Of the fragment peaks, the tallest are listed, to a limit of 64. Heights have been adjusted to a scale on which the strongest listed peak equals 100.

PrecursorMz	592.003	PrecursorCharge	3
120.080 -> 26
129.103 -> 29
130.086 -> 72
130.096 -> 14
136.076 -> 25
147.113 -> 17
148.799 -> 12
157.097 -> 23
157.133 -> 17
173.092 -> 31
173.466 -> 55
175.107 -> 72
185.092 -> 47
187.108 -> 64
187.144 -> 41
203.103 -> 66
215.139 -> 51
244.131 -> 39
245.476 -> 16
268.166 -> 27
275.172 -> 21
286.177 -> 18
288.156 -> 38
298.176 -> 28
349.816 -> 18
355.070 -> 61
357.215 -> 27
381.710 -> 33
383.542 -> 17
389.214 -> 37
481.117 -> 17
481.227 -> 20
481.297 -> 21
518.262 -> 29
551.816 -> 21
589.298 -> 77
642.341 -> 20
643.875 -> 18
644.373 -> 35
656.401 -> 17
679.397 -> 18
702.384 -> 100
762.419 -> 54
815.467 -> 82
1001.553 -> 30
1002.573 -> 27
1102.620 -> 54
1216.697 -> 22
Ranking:
1. TTLTAAITK(+58.01)ILAEGGGAK: favoured
Observed mass: 1772.987 Da
Peak annotations:
| m/z | ion |
|---|---|
| 129.10 | y1-H2O |
| 130.09 | y1-NH3 |
| 147.11 | y1 |
| 173.09 | internal-TA |
| 175.11 | a2 |
| 185.09 | b2-H2O |
| 187.14 | internal-TL-CO |
| 203.10 | b2 |
| 215.14 | internal-TL |
| 244.13 | internal-TAA |
| 268.17 | internal-LTA-H2O |
| 275.17 | y3 |
| 286.18 | internal-LTA |
| 288.16 | internal-TK(+58.01) |
| 298.18 | b3-H2O |
| 357.22 | internal-LTAA |
| 389.21 | y5 |
| 518.26 | y6 |
| 551.82 | y11 2+ |
| 589.30 | y7 |
| 643.88 | y13 2+ |
| 679.40 | y14 2+ |
| 702.38 | y8 |
| 815.47 | y9 |
| 1001.55 | y10 |
| 1102.62 | y11 |

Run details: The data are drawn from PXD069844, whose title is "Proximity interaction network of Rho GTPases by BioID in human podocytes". The biological material was derived from Homo sapiens. Proteolysis was carried out with trypsin. Instrument = Orbitrap Fusion.